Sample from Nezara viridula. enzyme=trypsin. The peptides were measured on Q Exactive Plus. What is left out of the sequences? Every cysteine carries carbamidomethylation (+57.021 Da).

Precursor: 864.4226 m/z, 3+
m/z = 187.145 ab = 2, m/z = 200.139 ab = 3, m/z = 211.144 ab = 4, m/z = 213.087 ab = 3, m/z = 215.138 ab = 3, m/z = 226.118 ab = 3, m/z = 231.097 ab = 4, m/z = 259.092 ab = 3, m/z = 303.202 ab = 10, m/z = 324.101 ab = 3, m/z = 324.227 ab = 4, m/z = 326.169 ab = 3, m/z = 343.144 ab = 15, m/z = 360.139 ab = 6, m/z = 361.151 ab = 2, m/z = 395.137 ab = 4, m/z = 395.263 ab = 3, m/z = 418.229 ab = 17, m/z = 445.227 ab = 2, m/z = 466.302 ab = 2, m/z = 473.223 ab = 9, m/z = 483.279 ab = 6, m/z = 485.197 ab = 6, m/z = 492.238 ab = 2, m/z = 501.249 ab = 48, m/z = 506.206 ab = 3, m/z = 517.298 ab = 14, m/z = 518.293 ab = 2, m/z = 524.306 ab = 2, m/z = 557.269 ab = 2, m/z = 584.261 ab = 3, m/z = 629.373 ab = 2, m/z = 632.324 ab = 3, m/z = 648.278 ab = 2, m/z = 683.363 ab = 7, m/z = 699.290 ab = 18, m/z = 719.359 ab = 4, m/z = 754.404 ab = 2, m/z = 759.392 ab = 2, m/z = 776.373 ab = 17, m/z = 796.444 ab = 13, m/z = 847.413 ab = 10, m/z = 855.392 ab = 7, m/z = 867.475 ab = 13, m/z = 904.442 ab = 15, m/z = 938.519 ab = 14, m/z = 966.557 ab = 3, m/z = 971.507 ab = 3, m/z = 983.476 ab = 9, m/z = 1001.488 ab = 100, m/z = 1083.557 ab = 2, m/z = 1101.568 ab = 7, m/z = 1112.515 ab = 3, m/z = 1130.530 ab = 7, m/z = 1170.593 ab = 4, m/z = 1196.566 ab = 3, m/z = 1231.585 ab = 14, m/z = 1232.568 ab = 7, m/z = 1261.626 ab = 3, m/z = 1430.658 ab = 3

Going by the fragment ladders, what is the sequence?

The precursor ion (m/z 864.4226, charge 3+) has a neutral mass of 2590.246 Da.

y ladder, read from the C-terminal end, beginning with water plus a proton (19.018):
y 303.202: +284.184 = a gap that may be K + R (this step gives no order)
y 418.229: +115.027 = perhaps D
y 517.298: +99.069 = V
y 632.324: +115.026 = D
y 719.359: +87.035 = S
y 776.373: +57.014 = G
y 847.413: +71.040 = A
y 904.442: +57.029 = G
y 1001.488: +97.046 = P
y 1130.530: +129.042 = E
y 1231.585: +101.055 = T
How far from the last y ion to MH+? 1359.67 = residues not identified by this step

The b ladder begins at 1.007 (a proton) and is read from the N-terminus:
b2 215.138: +214.131 = a gap that may be L/I + T (this step gives no order)
b4 473.223: +258.085 = perhaps E + E
b6 683.363: +210.140 = a gap that may be L/I + P (this step gives no order)
b7 796.444: +113.081 = L/I
b8 867.475: +71.031 = A
b9 938.519: +71.044 = A
b10 1101.568: +163.049 = Y

From b 1101.568, y 1231.585 and the neutral mass: 259.11 = a gap that may be C(+57.02) + V, or M + Q (this step gives no order)

What the steps support is [214.131 Da][258.085 Da][210.140 Da]LAAY[259.11 Da]TEPGAGSDV[115.027 Da][284.184 Da]; they leave the rest open. Each L may be isoleucine.

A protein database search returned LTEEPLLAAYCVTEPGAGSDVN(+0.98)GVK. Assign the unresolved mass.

LT accounts for the 214.131 gap (calc. 214.132).
EE accounts for the 258.085 gap (calc. 258.085).
PL accounts for the 210.140 gap (calc. 210.137).
C(+57.02)V accounts for the 259.11 gap (calc. 259.099).
N(+0.98) accounts for the 115.027 gap (calc. 115.027).
GVK accounts for the 284.184 gap (calc. 284.185).
Whole peptide: calculated 2590.247 Da, measured 2590.246.

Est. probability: 99%
Fragment annotation:
- a2, 187.145
- internal PL, 211.144
- internal TE-H2O, 213.087
- b2, 215.138
- internal PGA, 226.118
- internal TE, 231.097
- internal EE, 259.092
- y3, 303.202
- internal YC, 324.101
- internal PLL, 324.227
- b3-H2O, 326.169
- internal CVT-H2O, 343.144
- internal TEE, 360.139
- internal CVT, 361.151
- internal AYC, 395.137
- internal PLLA, 395.263
- y4, 418.229
- a4, 445.227
- internal PLLAA, 466.302
- b4, 473.223
- internal PGAGSD, 485.197
- y11-H2O++, 492.238
- y11++, 501.249
- y5, 517.298
- y6, 632.324
- b6, 683.363
- y7, 719.359
- y8, 776.373
- b7, 796.444
- y9, 847.413
- b8, 867.475
- y10, 904.442
- b9, 938.519
- y11-H2O, 983.476
- y11, 1001.488
- b10-H2O, 1083.557
- b10, 1101.568
- y12-H2O, 1112.515
- y12, 1130.530
- y13, 1231.585
- b11, 1261.626